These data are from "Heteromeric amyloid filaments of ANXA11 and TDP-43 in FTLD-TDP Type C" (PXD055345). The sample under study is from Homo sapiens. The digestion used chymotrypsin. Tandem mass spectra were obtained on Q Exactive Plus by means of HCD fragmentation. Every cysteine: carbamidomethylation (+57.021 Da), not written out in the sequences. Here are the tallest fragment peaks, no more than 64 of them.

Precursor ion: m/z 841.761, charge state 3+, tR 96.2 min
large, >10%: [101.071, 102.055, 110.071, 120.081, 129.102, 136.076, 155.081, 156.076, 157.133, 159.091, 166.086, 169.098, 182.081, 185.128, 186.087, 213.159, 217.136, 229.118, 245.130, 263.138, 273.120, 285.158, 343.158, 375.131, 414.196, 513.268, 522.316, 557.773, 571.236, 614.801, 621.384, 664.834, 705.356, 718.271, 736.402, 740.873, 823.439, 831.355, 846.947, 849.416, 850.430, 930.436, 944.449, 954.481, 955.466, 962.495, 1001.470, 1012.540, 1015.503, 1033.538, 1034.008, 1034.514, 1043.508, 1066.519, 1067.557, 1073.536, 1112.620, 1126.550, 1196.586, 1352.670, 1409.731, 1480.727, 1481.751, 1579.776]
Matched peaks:
imm. Q	101.07
imm. E	102.06
imm. H	110.07
y1	156.08
a2	157.13
b2	185.13
int. GQ	186.09
int. VI	213.16
int. LM-CO	217.14
int. VE	229.12
int. LM	245.13
int. GGVE	343.16
int. CDV	375.13
y4	522.32
y5	621.38
y13 2+	705.36
y6	736.40
y14 2+	740.87
y7	823.44
b8	831.36
y16 2+	846.95
b9	944.45
y8	954.48
y19 2+	1034.01
y19 2+ iso1	1034.51
b10	1043.51
y9	1067.56
y21 2+	1126.55
y10	1196.59
y12	1352.67
y13	1409.73
y14	1480.73
Likeliest peptide: IASGQCDVIVAGGVELMSDVPIRH
Confidence: near certain
PTMs: only the fixed ones | Theoretical neutral mass: 2522.2621 Da | Share of listed intensity explained: 64% | Bonds covered: 16 of 23 | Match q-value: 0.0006 | Protein: Trifunctional enzyme subunit beta, mitochondrial (HADHB, P55084) | Species: Homo sapiens | Precursor neutral mass: 2522.261 Da | Cleavage: one end was not made by the enzyme | Order not fixed by the main ion series: I1-A2, G4-Q5, C6-V8, G13-V14, P21-R23